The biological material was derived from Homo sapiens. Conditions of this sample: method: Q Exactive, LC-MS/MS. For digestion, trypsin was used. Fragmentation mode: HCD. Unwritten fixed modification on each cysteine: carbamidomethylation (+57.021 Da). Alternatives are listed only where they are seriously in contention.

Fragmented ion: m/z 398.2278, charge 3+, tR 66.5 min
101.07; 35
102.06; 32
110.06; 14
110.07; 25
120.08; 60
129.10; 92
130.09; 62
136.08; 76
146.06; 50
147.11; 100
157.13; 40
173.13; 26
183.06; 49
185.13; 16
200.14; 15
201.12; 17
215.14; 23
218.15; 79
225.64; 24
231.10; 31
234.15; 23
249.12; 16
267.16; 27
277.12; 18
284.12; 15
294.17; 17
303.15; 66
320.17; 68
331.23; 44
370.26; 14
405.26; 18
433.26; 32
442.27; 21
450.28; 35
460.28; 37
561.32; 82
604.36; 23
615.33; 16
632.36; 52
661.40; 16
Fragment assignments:
147.11 y_1
218.15 y_2
331.23 y_3
460.28 y_4
320.17 b_2
433.26 b_3
561.32 b_4
632.36 b_5
129.10 y_1-18
130.09 y_1-17
200.14 y_2-18
201.12 y_2-17
442.27 y_4-18
303.15 b_2-17
615.33 b_5-17
405.26 a_3
604.36 a_5
157.13 int(IA-28)
185.13 int(IA)
231.10 int(TE)
101.07 immonium Q
102.06 immonium E
136.08 immonium Y
Candidate: YRIQATEIAK, probability 99%
Modifications: none
Precursor error: +0.3 ppm
Explained intensity: 70%
Organism: Homo sapiens
Neutral mass: 1191.662 Da